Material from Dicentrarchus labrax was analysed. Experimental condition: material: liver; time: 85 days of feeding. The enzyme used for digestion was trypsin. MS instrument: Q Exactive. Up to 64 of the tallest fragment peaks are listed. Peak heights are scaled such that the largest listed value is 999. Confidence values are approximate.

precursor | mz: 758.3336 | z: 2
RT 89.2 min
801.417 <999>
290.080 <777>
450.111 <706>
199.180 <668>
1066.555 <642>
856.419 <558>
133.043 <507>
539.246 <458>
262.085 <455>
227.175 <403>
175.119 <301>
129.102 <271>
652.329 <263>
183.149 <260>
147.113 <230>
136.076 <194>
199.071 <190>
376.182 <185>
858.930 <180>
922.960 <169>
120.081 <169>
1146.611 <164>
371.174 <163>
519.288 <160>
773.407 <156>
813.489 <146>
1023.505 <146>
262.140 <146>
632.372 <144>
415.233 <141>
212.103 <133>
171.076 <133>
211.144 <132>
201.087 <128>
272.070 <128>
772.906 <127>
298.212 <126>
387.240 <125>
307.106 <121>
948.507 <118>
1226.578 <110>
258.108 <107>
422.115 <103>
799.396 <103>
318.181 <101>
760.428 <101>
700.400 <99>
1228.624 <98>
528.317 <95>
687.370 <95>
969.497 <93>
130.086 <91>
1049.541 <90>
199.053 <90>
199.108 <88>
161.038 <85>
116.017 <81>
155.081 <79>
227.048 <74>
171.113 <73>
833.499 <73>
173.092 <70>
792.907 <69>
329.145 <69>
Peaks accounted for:
147.113	y1
262.140	y2
376.182	y3
539.246	y4
652.329	y5
799.396	y6
856.419	y7
969.497	y8
1066.555	y9
1226.578	y10
290.080	b2
450.111	b3
129.102	y1-H2O
130.086	y1-NH3
272.070	b2-H2O
133.043	a1
262.085	a2
422.115	a3
171.113	int(IG)
183.149	int(PI-CO)
211.144	int(PI)
318.181	int(IGF)
371.174	int(C(+57.02)PI)
415.233	int(PIGF)
528.317	int(PIGFI)
120.081	F immonium
136.076	Y immonium
Candidate: C(+57.02)EC(+57.02)PIGFIYNDK 0.99
Modifications: carbamidomethylation on C1 and carbamidomethylation on C3 | Formula: C66H98N16O21S2 | Precursor error: -0.5 ppm | Share of listed intensity explained: 54% | Bonds covered: 10 of 11 | Protein: Fibrillin-1 (fbn1, A0A8P4KN02) | Taxon: Dicentrarchus labrax | Neutral mass: 1514.653 Da